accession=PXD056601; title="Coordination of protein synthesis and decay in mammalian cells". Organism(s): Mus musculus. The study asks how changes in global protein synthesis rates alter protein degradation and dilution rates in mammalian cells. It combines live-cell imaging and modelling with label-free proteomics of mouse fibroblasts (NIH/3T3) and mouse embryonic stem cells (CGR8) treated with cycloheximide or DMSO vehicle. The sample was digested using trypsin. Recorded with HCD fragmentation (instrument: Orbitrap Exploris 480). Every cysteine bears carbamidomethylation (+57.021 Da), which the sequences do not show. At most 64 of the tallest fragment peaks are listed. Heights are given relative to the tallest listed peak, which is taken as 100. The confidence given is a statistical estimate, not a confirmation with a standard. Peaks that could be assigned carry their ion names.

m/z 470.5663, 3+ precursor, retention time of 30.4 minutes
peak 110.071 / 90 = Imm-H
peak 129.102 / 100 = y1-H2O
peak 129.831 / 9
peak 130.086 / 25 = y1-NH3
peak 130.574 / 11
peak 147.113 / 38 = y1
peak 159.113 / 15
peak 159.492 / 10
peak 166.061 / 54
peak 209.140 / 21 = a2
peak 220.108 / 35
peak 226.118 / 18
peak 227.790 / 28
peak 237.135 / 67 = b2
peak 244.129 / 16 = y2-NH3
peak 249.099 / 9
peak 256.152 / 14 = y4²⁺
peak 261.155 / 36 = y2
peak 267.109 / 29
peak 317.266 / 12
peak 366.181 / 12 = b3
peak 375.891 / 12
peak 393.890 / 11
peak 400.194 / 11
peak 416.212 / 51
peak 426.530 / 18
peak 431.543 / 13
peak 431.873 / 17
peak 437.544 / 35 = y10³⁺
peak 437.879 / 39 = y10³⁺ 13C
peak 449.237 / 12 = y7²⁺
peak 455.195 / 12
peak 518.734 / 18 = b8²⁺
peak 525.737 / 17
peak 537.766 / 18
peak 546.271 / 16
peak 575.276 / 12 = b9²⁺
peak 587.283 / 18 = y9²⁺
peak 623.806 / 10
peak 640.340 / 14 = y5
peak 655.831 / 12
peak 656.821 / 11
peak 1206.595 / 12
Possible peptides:
1. VHEM(ox)EKEHLNK 99%
Modifications: oxidation on M4; Elemental formula: C59H96N18O20S; Calculated mass: 1408.6769 Da; Error: +0.1 ppm; Share of listed intensity explained: 55%; Taxon: Mus musculus; Observed mass: 1408.677 Da; Order not fixed by the main ion series: E5-K6